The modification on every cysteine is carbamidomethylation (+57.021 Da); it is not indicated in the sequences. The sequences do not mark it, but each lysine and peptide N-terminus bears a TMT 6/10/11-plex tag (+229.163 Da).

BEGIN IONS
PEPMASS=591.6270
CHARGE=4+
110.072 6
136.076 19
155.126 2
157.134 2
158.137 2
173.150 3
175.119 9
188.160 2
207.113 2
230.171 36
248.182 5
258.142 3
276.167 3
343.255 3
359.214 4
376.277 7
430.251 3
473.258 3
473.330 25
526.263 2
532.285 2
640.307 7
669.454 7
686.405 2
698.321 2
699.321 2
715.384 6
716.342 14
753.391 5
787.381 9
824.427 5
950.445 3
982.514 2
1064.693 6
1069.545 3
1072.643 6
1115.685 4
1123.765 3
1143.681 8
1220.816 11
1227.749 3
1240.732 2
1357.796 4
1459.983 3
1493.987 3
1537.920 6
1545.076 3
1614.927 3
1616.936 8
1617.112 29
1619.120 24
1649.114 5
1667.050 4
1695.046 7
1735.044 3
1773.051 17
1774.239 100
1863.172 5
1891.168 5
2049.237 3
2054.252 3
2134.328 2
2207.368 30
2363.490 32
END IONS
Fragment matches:
| m/z | ion |
|---|---|
| 376.28 | y1 +K |
| 473.33 | y2 +P |
| 669.45 | y4 +PV |
| 1123.77 | y6 +PK |
| 1220.82 | y7 +P |
| 1649.11 | y9 +KA |
| 359.21 | b1 +E |
| 430.25 | b2 +A |
| 715.38 | b5 +LGD |
| 1072.64 | b6 +K |
| 1143.68 | b7 +A |
| 1240.73 | b8 +P |
| 1695.05 | b10 +PK |
| 1891.17 | b12 +PV |
| 1115.69 | a7 |
| 1667.05 | a10 |
| 1863.17 | a12 |
| 2363.49 | prec |
| 230.17 | intact tag |
Proposed peptide: EALGDKAPPKPVPK - very strong
PTMs: only the fixed ones | Mass error: +1.2 ppm | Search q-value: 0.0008 | Protein match: Ribosome production factor 1 (RPF1, Q9H9Y2) | Taxon: Homo sapiens | Measured neutral mass: 2362.479 Da | Order not fixed by the main ion series: L3-D5, P9-K10, P11-V12

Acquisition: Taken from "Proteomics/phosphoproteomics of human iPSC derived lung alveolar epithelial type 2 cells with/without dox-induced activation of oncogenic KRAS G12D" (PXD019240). Organism of origin: Homo sapiens. The sample: strain: iPSC line with NKX2-1 GFP and SFTPC tdTomato reporters; material: iPSC-derived alveolar epithelial type 2 cells; genotype: doxycycline-inducible KRAS G12D in AAVS1; extract: whole proteome; tmt mix: doxycycline vs vehicle. Proteins were digested with trypsin. Spectra were acquired on Q Exactive HF-X. Fragments with a clear isotope pattern were recalculated as singly charged ions.